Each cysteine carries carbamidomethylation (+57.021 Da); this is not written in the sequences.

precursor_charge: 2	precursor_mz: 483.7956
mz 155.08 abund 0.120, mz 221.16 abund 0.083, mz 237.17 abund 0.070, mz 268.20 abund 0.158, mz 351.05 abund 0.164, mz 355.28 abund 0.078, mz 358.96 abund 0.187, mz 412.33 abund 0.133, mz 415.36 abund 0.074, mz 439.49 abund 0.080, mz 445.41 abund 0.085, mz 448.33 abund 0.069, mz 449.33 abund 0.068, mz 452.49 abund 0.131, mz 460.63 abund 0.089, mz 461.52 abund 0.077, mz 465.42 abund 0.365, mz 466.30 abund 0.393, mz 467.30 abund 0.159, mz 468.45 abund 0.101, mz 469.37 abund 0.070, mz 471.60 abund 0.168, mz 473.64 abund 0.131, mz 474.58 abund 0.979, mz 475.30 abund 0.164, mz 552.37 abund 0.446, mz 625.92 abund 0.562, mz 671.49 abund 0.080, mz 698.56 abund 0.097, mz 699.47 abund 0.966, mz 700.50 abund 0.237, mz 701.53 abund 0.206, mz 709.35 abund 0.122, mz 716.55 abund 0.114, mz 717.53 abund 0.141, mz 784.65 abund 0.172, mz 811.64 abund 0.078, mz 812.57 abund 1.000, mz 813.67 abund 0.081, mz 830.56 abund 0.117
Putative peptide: R(+10.01)ISNAFLK(+8.01)
Confidence: outside chance
Neutral mass: 965.577 Da
Identified fragments:
b7: 812.57
precursor-H2O²⁺: 474.58
b6: 699.47
b5: 552.37
b6+i: 700.50
y2: 268.20
y1: 155.08
b7+i: 813.67
y3: 415.36

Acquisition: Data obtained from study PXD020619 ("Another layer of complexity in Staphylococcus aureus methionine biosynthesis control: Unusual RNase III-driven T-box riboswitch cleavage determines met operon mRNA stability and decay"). Organism: Staphylococcus aureus subsp. aureus str. Newman. Proteolytic enzyme: trypsin. MS/MS fragmentation: CID. MS2 resolution: low (0.5 m/z tolerance).